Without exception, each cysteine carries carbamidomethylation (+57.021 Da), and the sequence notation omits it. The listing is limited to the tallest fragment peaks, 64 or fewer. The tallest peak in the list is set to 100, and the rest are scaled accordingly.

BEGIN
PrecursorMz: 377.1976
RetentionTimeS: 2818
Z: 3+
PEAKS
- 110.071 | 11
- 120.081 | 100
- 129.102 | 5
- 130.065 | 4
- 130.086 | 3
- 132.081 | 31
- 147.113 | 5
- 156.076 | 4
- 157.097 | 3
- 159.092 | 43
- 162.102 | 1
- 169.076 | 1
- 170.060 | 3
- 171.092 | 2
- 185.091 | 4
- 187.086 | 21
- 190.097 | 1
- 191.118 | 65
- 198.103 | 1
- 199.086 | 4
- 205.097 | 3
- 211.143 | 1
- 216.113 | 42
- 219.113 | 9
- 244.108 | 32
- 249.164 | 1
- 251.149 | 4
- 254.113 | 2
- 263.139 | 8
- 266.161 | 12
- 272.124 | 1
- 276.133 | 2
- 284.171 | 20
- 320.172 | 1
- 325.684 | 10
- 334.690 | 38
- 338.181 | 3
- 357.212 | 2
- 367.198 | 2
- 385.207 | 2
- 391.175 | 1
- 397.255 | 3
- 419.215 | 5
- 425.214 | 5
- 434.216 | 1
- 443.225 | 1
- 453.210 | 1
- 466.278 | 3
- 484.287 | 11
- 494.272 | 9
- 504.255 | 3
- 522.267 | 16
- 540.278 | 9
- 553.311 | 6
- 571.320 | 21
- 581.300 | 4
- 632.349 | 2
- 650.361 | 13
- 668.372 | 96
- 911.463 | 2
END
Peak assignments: 120.081 (imm F) | 668.372 (y(6)) | 191.118 (a(2)) | 159.092 (imm W) | 216.113 (int(GW-CO)) | 334.690 (y(6)^2) | 244.108 (int(GW)) | 571.320 (y(5)) | 284.171 (y(2)) | 522.267 (int(PSSLH)) | 650.361 (y(6)-H2O) | 266.161 (y(2)-H2O) | 484.287 (y(4)) | 110.071 (imm H) | 325.684 (y(6)-H2O^2) | 219.113 (b(2)) | 553.311 (y(5)-H2O) | 129.102 (y(1)-H2O) | 147.113 (y(1)) | 419.215 (y(7)-NH3^2) | 425.214 (int(SSLH)) | 185.091 (int(PS)) | 251.149 (int(LH)) | 157.097 (int(PS-CO)) | 338.181 (int(SLH)) | 130.086 (y(1)-NH3) | 397.255 (y(3)) | 205.097 (int(FG)) | 466.278 (y(4)-H2O) | 276.133 (b(3)) | 254.113 (int(PSS-H2O)) | 385.207 (int(PSSL)) | 272.124 (int(PSS)) | 391.175 (int(FGW)) | 320.172 (int(SLH-H2O))
Hits:
#1 AFGWPSSLHK	0.99
Molecular formula: C54H76N14O13; Error: -0.6 ppm; From protein: Zinc finger protein 556 (ZNF556, Q9HAH1); Measured neutral mass: 1128.571 Da; Order not shown by the fragments: A1-F2

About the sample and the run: Sample species: Homo sapiens. Proteins were digested with trypsin. Fragmentation | HCD.